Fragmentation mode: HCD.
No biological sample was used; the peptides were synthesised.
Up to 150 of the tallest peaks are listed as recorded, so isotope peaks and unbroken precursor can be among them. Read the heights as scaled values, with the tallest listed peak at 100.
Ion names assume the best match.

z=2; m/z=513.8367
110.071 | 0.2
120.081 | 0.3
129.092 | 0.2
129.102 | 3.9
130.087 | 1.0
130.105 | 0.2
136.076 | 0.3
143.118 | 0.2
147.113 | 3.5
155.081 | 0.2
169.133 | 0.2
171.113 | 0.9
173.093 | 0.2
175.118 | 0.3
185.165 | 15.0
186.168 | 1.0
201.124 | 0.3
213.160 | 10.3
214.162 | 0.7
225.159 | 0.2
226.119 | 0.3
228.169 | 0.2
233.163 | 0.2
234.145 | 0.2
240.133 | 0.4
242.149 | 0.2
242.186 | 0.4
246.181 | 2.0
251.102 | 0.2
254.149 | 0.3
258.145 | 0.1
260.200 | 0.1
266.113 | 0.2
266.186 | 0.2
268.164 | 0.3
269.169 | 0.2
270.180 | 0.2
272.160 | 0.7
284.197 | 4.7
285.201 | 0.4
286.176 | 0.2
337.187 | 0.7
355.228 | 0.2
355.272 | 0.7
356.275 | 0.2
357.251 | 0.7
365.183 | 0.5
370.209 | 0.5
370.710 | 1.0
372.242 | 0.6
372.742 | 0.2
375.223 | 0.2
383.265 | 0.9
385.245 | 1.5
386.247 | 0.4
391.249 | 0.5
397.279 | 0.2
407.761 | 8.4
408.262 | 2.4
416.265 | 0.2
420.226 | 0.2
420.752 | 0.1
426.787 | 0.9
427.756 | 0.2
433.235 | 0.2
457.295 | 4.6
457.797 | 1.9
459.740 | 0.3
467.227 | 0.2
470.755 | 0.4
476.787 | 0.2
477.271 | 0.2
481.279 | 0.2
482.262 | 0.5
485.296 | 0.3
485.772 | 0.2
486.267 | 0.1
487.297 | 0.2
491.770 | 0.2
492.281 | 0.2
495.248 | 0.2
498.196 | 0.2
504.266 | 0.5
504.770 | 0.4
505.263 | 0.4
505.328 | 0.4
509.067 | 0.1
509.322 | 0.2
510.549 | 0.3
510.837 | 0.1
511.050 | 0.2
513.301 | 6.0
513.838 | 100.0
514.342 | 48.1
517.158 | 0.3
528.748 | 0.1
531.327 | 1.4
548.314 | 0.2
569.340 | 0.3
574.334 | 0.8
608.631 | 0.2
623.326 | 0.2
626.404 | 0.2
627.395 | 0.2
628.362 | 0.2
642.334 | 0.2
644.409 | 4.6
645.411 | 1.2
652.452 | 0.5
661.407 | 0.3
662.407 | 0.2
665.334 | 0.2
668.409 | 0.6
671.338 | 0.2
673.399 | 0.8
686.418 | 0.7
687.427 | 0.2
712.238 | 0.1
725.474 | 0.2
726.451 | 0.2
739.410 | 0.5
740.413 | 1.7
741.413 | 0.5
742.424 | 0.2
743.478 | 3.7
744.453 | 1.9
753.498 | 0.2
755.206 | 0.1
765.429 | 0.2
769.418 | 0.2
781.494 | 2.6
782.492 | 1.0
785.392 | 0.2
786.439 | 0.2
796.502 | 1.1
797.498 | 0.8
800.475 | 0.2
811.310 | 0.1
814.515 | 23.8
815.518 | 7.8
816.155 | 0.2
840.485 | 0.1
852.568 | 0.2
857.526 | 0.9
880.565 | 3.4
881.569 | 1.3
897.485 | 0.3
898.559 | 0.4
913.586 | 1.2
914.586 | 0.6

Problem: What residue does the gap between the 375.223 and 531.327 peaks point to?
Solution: Peak-to-peak difference 156.104; matches arginine (R), residue mass 156.101.

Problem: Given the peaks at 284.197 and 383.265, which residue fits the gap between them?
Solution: The peaks are 99.068 apart, matching valine (V) with residue mass 99.068.

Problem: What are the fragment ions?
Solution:
- 147.11: y1
- 246.18: y2
- 375.22: y3
- 531.33: y4
- 644.41: y5
- 743.48: y6
- 372.24: y6 2+
- 814.52: y7
- 407.76: y7 2+
- 913.59: y8
- 457.30: y8 2+
- 213.16: b2
- 284.20: b3
- 383.27: b4
- 652.45: b6
- 781.49: b7
- 391.25: b7 2+
- 880.57: b8
- 129.10: y1-H2O
- 130.09: y1-NH3
- 228.17: y2-H2O
- 626.40: y5-H2O
- 725.47: y6-H2O
- 726.45: y6-NH3
- 796.50: y7-H2O
- 266.19: b3-H2O
- 185.17: a2
- 355.27: a4
- 753.50: a7
- 852.57: a8
- 505.33: parent-NH3 2+
- 513.84: parent 2+
- 143.12: internal VA-CO
- 171.11: internal VA
- 270.18: internal VAV
- 130.11: y1-H2O isotope
- 186.17: a2 isotope
- 214.16: b2 isotope
- 285.20: b3 isotope
- 356.28: a4 isotope
- 372.74: y6 2+ isotope
- 408.26: y7 2+ isotope
- 457.80: y8 2+ isotope
- 514.34: parent 2+ isotope
- 645.41: y5 isotope
- 782.49: b7 isotope
- 797.50: y7-H2O isotope
- 815.52: y7 isotope
- 881.57: b8 isotope
- 914.59: y8 isotope

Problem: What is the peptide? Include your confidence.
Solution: LVAVLREVK
Certainty: 0.99